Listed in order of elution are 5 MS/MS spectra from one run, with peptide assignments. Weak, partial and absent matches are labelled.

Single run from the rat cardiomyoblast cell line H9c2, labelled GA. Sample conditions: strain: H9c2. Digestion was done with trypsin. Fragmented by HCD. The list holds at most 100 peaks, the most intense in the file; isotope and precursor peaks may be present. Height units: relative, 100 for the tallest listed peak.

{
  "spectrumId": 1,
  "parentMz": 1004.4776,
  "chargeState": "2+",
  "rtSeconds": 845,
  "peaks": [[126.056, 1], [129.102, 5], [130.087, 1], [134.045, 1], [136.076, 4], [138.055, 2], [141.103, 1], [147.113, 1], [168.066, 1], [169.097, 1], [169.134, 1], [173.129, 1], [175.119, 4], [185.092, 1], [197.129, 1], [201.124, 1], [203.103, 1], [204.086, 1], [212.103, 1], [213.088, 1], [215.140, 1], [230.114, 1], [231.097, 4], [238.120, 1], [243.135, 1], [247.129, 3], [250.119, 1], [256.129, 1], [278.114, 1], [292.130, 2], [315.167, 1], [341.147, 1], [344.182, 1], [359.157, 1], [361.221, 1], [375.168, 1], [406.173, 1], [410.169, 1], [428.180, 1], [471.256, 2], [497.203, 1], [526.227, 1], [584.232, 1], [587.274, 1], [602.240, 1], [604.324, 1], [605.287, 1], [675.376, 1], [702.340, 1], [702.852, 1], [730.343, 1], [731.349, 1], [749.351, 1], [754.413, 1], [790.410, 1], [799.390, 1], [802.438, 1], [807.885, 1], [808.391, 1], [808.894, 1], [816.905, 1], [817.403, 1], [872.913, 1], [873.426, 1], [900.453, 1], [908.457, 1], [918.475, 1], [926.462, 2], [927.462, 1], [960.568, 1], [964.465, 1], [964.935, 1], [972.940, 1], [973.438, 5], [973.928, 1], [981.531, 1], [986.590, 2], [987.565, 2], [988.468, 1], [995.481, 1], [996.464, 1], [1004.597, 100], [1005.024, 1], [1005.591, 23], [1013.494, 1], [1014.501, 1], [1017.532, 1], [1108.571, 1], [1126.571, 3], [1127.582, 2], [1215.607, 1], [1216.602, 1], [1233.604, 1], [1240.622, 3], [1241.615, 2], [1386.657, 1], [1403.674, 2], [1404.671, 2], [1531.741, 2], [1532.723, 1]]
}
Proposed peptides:
  GDSPASSKPVSINYQTEID [confident, 99%]
Elemental formula: C85H134N22O34
Precursor mass error: -1.3 ppm
Share of listed intensity explained: 24%
Neutral mass: 2006.941 Da
Fragment ions:
y1 134.045
y2 247.129
y5 605.287
y8 995.481
y17^2 918.475
b5 428.180
b7 602.240
b8 730.343
b10 926.462
b11 1013.494
b12 1126.571
b13 1240.622
b14 1403.674
b14^2 702.340
b15 1531.741
b16^2 816.905
y5-H2O 587.274
b5-H2O 410.169
b6-H2O 497.203
b7-H2O 584.232
b10-H2O 908.457
b11-NH3 996.464
b12-H2O 1108.571
b14-NH3 1386.657
b16-H2O^2 807.885
b16-NH3^2 808.391
b17-NH3^2 872.913
int. SPA-H2O 238.120
int. SPA 256.129
int. SIN 315.167
int. QTE-H2O 341.147
int. TEI 344.182
int. QTE 359.157
int. NYQ 406.173
int. PASSK 471.256
imm. Y 136.076
b8 13C 731.349
b16-NH3^2 13C 808.894
b16^2 13C 817.403
b10 13C 927.462
b11 13C 1014.501
b12 13C 1127.582
b13 13C 1241.615
b14 13C 1404.671

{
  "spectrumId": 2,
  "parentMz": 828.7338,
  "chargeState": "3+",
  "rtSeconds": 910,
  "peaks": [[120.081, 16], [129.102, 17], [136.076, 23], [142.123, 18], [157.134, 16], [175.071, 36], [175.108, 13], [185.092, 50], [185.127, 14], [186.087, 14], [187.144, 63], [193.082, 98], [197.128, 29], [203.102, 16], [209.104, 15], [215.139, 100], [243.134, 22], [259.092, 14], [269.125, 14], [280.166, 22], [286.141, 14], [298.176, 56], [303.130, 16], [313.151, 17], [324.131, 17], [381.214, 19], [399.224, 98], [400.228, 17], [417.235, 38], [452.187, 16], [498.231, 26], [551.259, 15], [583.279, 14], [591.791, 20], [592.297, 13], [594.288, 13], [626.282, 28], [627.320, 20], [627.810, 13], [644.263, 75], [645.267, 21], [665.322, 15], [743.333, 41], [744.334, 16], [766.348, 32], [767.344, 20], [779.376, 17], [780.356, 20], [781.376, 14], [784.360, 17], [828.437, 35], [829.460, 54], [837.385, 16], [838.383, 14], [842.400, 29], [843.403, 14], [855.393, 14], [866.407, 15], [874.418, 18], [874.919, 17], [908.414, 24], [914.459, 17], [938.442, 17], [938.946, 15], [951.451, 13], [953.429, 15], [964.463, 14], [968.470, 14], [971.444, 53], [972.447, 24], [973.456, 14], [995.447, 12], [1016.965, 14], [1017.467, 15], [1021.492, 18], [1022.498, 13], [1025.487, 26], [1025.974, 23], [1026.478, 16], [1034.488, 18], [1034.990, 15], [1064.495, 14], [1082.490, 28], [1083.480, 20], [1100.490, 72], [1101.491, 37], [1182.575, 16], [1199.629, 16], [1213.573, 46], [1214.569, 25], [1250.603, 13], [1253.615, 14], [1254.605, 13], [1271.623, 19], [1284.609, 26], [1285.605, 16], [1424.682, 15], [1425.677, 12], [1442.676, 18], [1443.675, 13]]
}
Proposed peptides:
  ITTTPTNGQQGTALEEVVHADQSS [confident, 99%]
Elemental formula: C102H166N30O42
Precursor mass error: +0.8 ppm
Share of listed intensity explained: 63%
Neutral mass: 2483.180 Da
Fragment ions:
y2 193.082
y6 644.263
y7 743.333
y8 842.400
y9 971.444
y10 1100.490
y11 1213.573
y12 1284.609
y14 1442.676
y20^2 1034.488
b2 215.139
b4 417.235
b9 914.459
b13 1271.623
y2-H2O 175.071
y3-H2O 303.130
y9-H2O 953.429
y20-NH3^2 1025.974
b2-H2O 197.128
b3-H2O 298.176
b4-H2O 399.224
b10-NH3 1025.487
b12-H2O 1182.575
b13-H2O 1253.615
a2 187.144
int. AL-CO 157.134
int. TT-CO 175.108
int. TT-H2O 185.092
int. AL 185.127
int. GQ 186.087
int. TT 203.102
int. HA 209.104
int. LE 243.134
int. EE 259.092
int. PTN 313.151
int. HAD 324.131
int. HADQ 452.187
int. PTNGQ 498.231
b4-H2O 13C 400.228
y6 13C 645.267
y7 13C 744.334
y8 13C 843.403
y9 13C 972.447
y9 13C2 973.456
y20-NH3^2 13C 1026.478
y20^2 13C 1034.990
y10 13C 1101.491
y11 13C 1214.569
y12 13C 1285.605
y14 13C 1443.675

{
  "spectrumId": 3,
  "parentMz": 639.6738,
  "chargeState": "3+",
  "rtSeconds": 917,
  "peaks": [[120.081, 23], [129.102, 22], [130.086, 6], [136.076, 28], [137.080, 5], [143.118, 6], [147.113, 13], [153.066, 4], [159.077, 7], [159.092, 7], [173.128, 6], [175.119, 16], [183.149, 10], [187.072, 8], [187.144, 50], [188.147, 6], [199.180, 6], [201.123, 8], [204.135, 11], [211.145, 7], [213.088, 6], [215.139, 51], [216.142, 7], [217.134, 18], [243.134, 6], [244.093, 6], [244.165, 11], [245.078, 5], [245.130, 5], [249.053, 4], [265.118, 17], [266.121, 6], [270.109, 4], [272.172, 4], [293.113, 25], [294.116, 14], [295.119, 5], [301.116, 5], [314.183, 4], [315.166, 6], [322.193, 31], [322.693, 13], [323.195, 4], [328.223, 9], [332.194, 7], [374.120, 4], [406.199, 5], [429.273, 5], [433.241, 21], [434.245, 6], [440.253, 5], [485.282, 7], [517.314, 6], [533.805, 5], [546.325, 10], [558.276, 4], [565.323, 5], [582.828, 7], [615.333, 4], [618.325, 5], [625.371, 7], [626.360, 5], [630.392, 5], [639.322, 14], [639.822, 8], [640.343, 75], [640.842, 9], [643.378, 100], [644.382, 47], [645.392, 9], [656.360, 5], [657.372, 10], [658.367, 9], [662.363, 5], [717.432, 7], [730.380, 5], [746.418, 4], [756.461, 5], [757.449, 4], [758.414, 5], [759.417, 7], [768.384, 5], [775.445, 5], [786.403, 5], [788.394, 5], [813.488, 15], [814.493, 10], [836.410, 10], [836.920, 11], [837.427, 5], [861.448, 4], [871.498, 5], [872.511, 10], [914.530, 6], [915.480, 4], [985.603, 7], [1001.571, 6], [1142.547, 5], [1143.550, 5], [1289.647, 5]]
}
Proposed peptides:
  TLLTGEGGGESTGLPLTQGK isolated at M+1 [confident, 99%]
Elemental formula: C81H138N22O31
Share of listed intensity explained: 49%
Neutral mass: 1916.000 Da (M+1 peak)
Fragment ions:
y1 147.113
y2 204.135
y3 332.194
y4 433.241
y5 546.325
y6 643.378
y6^2 322.193
y7 756.461
y8 813.488
y9 914.530
y10 1001.571
b2 215.139
b3 328.223
b4 429.273
b6 615.333
b9 786.403
y1-H2O 129.102
y1-NH3 130.086
y3-H2O 314.183
y3-NH3 315.166
y6-H2O 625.371
b9-H2O 768.384
a2 187.144
int. TG 159.077
int. LP-CO 183.149
int. GE 187.072
int. LP 211.145
int. GEG 244.093
int. GEGG 301.116
int. PLTQ 440.253
a2 13C 188.147
b2 13C 216.142
y6^2 13C 322.693
y6^2 13C2 323.195
y4 13C 434.245
y6 13C 644.382
y8 13C 814.493

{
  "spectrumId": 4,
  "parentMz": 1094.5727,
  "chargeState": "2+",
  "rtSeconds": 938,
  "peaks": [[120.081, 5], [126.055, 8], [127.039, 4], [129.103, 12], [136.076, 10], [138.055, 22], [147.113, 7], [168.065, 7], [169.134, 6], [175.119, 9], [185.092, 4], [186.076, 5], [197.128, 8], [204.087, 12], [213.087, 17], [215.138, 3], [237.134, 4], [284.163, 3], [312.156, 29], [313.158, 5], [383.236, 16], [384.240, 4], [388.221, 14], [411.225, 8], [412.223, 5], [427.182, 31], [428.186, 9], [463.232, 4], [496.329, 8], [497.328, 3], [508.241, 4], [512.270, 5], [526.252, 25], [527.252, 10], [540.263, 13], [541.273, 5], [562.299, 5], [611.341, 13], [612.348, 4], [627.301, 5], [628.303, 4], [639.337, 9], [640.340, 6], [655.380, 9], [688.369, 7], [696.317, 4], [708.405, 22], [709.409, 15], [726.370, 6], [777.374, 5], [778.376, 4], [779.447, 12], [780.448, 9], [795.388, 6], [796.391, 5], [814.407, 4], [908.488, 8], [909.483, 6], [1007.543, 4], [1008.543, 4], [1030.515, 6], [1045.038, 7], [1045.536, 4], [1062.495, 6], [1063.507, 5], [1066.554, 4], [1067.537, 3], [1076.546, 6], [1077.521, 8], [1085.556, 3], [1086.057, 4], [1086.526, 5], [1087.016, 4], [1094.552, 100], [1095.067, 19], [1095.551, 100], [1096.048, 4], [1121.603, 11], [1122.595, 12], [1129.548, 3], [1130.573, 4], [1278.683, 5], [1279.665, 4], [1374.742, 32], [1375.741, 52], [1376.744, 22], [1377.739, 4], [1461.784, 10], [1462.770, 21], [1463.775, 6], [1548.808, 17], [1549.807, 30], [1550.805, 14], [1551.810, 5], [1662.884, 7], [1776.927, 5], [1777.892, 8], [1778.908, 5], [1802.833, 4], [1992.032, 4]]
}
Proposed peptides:
  VPDVDISSPGVNVEAPDIHVK isolated at M+1 [confident, 98%]
Elemental formula: C96H155N25O33
Share of listed intensity explained: 51%
Neutral mass: 2187.131 Da (M+1 peak)
Fragment ions:
y1 147.113
y3 383.236
y4 496.329
y5 611.341
y6 708.405
y7 779.447
y8 908.488
y9 1007.543
y10 1121.603
y13 1374.742
y14 1461.784
y15 1548.808
y17 1776.927
b2 197.128
b3 312.156
b4 411.225
b5 526.252
b6 639.337
b7 726.370
b11 1066.554
b13 1279.665
y1-H2O 129.103
b5-H2O 508.241
b8-H2O 795.388
a2 169.134
a3 284.163
p-NH3^2 1085.556
int. PDVD 427.182
int. PDIH 463.232
int. PDIHV 562.299
int. PDVDIS 627.301
b3 13C 313.158
y3 13C 384.240
int. PDVD 13C 428.186
y4 13C 497.328
b5 13C 527.252
y5 13C 612.348
int. PDVDIS 13C 628.303
b6 13C 640.340
y6 13C 709.409
y7 13C 780.448
b8-H2O 13C 796.391
y8 13C 909.483
y9 13C 1008.543
p-NH3^2 13C 1086.057
y13 13C 1375.741
y13 13C2 1376.744
y13 13C3 1377.739
y15 13C 1549.807
y15 13C2 1550.805
y15 13C3 1551.810

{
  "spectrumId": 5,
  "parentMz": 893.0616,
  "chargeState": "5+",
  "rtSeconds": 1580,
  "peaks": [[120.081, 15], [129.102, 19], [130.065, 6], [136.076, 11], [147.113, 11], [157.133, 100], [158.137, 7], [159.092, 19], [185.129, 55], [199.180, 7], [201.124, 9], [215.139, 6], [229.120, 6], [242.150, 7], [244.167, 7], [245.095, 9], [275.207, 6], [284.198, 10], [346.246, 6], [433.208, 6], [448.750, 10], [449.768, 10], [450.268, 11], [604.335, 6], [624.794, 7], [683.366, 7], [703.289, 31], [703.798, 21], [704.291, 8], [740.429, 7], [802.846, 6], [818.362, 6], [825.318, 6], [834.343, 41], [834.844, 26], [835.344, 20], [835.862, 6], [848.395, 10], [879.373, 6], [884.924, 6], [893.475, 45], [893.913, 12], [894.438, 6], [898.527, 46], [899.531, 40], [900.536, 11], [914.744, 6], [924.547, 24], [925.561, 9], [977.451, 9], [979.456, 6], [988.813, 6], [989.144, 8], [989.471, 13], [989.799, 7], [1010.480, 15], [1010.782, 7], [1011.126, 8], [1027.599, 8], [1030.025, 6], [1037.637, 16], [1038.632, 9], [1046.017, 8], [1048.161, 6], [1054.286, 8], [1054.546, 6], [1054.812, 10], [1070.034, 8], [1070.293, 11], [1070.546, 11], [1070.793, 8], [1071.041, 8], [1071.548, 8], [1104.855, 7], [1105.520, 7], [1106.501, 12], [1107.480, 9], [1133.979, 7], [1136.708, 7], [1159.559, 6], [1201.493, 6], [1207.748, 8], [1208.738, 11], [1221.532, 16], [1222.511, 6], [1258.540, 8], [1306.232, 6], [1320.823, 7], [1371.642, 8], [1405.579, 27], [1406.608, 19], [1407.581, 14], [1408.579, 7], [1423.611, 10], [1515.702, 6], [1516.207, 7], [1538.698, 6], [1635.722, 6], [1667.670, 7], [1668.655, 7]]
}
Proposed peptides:
  AIVDGNLKLILGLIWTLILHYSISM(ox)PM(diox)WDEEEDEEAKK [possible, 60%]
  AIVDGNLKLILGLIWTLILHYSISM(ox)PMW(diox)DEEEDEEAKK [unlikely, 10%]
  AIVDGNLKLILGLIWTLILH(ox)YSISMPM(diox)WDEEEDEEAKK [unlikely, 10%]
  AIVDGNLKLILGLIW(ox)TLILHYSISMPM(diox)WDEEEDEEAKK [unlikely, 5%]
Localization is not certain.
Neutral mass: 4460.272 Da
Fragment ions (best match):
y1 147.113
y2 275.207
y3 346.246
y5 604.335
y7 848.395
y8 977.451
y9 1106.501
y10 1221.532
y11 1407.581
y13 1667.670
y13^2 834.343
y19^2 1201.493
b2 185.129
b3 284.198
b7 683.366
b9 924.547
b10 1037.637
b12 1207.748
b13 1320.823
y1-H2O 129.102
a2 157.133
int. SI 201.124
int. TL 215.139
int. M(ox)P 245.095
imm. Y 136.076
imm. W 159.092
a2 13C 158.137
y13^2 13C 834.844
y13^2 13C2 835.344
b10 13C 1038.632
y11 13C 1408.579